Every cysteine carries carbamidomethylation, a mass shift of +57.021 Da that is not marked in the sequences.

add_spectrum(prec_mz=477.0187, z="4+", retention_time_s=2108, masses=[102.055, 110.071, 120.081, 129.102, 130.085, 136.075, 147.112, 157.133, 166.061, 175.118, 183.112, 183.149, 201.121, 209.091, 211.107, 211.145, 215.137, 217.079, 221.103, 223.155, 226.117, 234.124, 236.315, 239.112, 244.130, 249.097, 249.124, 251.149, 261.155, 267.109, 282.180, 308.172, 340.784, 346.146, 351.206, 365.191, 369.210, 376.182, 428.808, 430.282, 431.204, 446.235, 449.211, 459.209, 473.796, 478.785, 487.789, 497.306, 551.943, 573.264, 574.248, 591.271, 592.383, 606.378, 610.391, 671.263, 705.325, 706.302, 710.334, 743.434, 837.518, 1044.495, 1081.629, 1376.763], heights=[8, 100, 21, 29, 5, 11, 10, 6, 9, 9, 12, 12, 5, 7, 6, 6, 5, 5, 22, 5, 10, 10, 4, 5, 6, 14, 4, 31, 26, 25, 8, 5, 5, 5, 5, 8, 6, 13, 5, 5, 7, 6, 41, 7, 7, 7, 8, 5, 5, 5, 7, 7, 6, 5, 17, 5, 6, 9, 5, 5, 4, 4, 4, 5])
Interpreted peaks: imm(H) = 110.071 | y1-18 = 129.102 | y1-17 = 130.085 | y1 = 147.112 | a2 = 223.155 | y2-17 = 244.130 | b2 = 251.149 | y2 = 261.155 | int. PLA = 282.180 | b3 = 308.172 | b4 = 365.191 | int. PLAS = 369.210 | y3 = 376.182 | b10-18^2 = 478.785 | b10^2 = 487.789 | y5-18 = 573.264 | y5-17 = 574.248 | y5 = 591.271 | b6 = 606.378
Suggested sequence: LHGGLKPLASLLNNTDNK (99%)
Chemical formula: C83H141N25O26 | Monoisotopic mass: 1904.0480 Da | Mass error: -1.2 ppm | Matched intensity: 43% | Precursor neutral mass: 1904.046 Da | Stretches of unproven order: L1-H2, L5-K6, P7-S10, L11-N13, N14-T15

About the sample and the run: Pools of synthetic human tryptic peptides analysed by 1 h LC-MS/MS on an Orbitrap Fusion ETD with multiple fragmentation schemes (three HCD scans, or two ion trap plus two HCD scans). The sample: run type: standard. Fragmented using HCD. The sample consists of synthetic peptides.